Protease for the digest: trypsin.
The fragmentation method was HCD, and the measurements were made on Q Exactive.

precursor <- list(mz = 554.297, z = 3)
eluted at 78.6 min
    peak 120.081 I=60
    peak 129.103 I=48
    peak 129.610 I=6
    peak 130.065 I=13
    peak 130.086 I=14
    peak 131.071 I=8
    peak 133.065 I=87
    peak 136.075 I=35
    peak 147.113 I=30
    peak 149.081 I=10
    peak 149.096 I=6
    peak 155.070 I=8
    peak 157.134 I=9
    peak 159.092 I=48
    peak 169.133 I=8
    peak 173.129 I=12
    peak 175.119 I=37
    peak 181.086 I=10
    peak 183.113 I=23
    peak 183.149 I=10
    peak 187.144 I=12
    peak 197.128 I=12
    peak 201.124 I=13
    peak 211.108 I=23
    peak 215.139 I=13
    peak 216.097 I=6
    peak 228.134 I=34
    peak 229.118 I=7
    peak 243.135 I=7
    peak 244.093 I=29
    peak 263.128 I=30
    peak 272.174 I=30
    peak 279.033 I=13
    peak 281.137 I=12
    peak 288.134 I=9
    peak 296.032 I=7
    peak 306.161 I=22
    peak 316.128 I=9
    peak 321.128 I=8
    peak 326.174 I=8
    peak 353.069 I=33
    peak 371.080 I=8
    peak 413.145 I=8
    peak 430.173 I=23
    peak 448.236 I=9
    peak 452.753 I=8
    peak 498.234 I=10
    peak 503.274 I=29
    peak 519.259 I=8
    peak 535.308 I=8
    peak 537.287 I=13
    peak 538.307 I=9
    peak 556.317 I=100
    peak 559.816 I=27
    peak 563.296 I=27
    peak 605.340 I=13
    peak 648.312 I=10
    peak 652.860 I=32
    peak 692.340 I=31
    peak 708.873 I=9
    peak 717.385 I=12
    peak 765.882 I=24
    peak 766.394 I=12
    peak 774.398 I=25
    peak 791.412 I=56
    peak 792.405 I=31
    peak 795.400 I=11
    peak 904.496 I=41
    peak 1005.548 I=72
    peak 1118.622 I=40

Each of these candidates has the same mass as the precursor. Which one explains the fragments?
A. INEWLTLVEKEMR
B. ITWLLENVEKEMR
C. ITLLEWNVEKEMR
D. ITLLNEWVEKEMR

Chosen: A (INEWLTLVEKEMR). The b and y ions that match come to 15 for A, 7 for B, 7 for C and 7 for D.

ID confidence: near certain, 99%
Identified fragments: 175.119 y1, 306.161 y2, 563.296 y4, 692.340 y5, 791.412 y6, 904.496 y7, 452.753 y7^2, 1005.548 y8, 503.274 y8^2, 1118.622 y9, 559.816 y9^2, 652.860 y10^2, 717.385 y11^2, 774.398 y12^2, 228.134 b2, 708.873 y11-NH3^2, 765.882 y12-NH3^2, 211.108 b2-NH3, 605.340 b10-NH3^2, 187.144 int. LT-CO, 197.128 int. LT-H2O, 201.124 int. VE-CO, 215.139 int. LT, 216.097 int. NE-CO, 229.118 int. VE, 244.093 int. NE, 288.134 int. EW-CO, 316.128 int. EW, 430.173 int. NEW, 159.092 Imm-W